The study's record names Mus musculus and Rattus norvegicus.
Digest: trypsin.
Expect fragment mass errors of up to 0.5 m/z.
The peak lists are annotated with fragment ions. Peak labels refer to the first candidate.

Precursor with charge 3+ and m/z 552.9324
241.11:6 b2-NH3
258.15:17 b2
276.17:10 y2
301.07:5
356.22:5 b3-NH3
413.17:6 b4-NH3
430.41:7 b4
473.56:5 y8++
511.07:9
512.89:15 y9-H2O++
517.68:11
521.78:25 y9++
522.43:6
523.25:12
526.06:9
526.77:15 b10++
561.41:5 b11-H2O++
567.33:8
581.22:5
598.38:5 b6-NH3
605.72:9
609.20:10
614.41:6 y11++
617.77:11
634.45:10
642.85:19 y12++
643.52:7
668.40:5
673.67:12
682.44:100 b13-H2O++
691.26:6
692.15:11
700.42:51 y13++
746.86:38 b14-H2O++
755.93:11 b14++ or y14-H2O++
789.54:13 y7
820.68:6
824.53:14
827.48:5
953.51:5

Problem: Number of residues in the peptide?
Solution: The peptide is 15 residues long.

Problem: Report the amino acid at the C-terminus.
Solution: Residue: lysine (K).

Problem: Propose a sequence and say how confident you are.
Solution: QEDGQGPRPSSIEEK
Assignment confidence: very high
Close rivals: none found

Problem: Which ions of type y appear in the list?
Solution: y2, y7, y8, y9, y11, y12 and y13.